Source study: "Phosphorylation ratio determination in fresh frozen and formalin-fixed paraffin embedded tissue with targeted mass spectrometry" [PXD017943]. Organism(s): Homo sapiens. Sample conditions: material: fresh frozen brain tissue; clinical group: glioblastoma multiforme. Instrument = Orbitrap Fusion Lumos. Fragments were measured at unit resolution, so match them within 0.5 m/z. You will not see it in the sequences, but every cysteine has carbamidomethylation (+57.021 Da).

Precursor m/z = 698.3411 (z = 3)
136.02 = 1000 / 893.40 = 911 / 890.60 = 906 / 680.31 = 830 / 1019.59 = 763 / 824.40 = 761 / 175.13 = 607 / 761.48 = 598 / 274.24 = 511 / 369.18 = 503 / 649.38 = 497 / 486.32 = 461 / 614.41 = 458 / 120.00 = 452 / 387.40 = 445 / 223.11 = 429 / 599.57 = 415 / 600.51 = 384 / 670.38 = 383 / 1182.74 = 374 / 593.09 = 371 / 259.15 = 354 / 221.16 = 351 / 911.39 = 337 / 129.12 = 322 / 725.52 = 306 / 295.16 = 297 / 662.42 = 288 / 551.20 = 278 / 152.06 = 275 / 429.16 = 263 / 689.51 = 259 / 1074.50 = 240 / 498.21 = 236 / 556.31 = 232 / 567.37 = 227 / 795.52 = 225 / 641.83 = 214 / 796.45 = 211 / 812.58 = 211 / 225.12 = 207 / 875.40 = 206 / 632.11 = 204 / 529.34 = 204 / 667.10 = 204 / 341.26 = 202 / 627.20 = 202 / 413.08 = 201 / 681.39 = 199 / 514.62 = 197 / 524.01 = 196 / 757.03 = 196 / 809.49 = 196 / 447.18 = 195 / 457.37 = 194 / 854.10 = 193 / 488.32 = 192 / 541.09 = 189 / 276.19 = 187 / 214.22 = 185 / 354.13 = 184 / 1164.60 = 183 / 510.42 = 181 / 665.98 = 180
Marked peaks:
y1 +R 175.13
y2 +V 274.24
y3 +L 387.40
y4 +V 486.32
y5 +Q 614.41
y6 +F 761.48
y7 +E 890.60
y8 +E 1019.59
y8++ 510.42
y9 +Y 1182.74
y13++ 757.03
b2 +RG 214.22
b8 824.40
b9 +S 911.39
b10 +Y 1074.50
b12++ +EE 667.10
b15++ +FQV 854.10
y9-H2O 1164.60
b9-H2O++ 447.18
b14-H2O++ 795.52
a1 129.12
prec-H3PO4+++ 665.98
imm F 120.00
imm Y 136.02
Possible identities:
* RGSIS(+79.97)SGVSYEEFQVLVR (confidence 40%)
* RGS(+79.97)ISSGVSYEEFQVLVR (confidence 40%)
* RGSISS(+79.97)GVSYEEFQVLVR (confidence 15%)
The fragments leave the site open.
Protein: Polycystin-2 (PKD2, Q13563)
Location: 827-844
Neutral mass: 2092.001 Da